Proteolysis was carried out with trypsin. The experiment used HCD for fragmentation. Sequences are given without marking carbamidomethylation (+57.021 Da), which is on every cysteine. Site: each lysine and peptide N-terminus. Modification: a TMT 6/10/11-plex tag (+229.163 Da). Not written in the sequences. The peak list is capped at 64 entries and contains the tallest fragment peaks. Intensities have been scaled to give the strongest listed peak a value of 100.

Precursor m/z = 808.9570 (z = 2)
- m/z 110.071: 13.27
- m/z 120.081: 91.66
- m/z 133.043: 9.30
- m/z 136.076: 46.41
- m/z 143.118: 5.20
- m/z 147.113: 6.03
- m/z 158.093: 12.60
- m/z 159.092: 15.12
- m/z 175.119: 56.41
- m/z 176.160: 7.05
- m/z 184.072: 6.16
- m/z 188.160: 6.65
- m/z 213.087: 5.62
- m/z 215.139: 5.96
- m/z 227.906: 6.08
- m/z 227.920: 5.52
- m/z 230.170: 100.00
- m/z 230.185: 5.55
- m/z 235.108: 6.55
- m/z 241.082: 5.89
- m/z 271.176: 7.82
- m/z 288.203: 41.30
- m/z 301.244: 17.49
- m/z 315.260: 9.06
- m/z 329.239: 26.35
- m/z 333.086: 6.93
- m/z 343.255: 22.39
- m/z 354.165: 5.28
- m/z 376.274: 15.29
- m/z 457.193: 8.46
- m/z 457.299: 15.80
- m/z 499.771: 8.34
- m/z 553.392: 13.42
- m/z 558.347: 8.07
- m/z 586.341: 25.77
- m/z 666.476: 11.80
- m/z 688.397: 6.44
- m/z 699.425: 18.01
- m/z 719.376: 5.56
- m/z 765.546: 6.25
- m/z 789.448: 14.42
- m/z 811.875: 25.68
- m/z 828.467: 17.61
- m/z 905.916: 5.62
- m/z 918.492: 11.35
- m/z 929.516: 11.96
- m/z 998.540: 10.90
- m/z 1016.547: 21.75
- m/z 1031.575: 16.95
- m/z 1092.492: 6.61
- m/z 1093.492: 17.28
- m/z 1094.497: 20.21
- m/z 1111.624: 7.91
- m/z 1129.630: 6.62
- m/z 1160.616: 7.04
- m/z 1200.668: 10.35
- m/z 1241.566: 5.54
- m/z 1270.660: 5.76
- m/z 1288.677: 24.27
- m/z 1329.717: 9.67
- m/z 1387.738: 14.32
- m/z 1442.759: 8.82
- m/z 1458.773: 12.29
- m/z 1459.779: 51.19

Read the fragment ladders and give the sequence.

Precursor neutral mass is 1615.899 Da (m/z 808.9570, charge state 2+).

With water plus a proton (19.018) as the starting point, the y ladder from the C-terminus reads:
y1 175.119: +156.101 = R
y2 288.203: +113.084 = L/I
y ion 688.397: +400.194 = residues not identified by this step
y ion 789.448: +101.051 = T
y ion 918.492: +129.044 = E
y ion 1031.575: +113.083 = L/I
y ion 1160.616: +129.041 = E
y ion 1288.677: +128.061 = Q
From: last y ion; to: whole peptide (MH+); difference: 328.23 = V with the terminal +229.16

b series | from N-terminus | start H+ (1.007):
b1 329.239: +328.232 = V with the terminal +229.16
b2 457.299: +128.060 = Q
b3 586.341: +129.042 = E
b4 699.425: +113.084 = L/I
b5 828.467: +129.042 = E
b6 929.516: +101.049 = T
b7 1016.547: +87.031 = S
b8 1129.630: +113.083 = L/I
b9 1200.668: +71.038 = A
b10 1329.717: +129.049 = E
From the final b ion to the whole peptide (MH+ minus water): 269.18 = a gap, perhaps L/I + R

VQELETSLAELR is the matched peptide, and its calculated mass is 1615.898 Da. The steps do not tell L from I, so the letters chosen there are not shown by the ladders.

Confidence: 99%
Peaks accounted for: 175.119 -> y1 | 288.203 -> y2 | 688.397 -> y6 | 789.448 -> y7 | 918.492 -> y8 | 1031.575 -> y9 | 1160.616 -> y10 | 1288.677 -> y11 | 329.239 -> b1 | 457.299 -> b2 | 586.341 -> b3 | 699.425 -> b4 | 828.467 -> b5 | 929.516 -> b6 | 1016.547 -> b7 | 1129.630 -> b8 | 1200.668 -> b9 | 1329.717 -> b10 | 158.093 -> y1-17 | 271.176 -> y2-17 | 1270.660 -> y11-18 | 998.540 -> b7-18 | 1111.624 -> b8-18 | 301.244 -> a1 | 558.347 -> a3 | 230.170 -> intact tag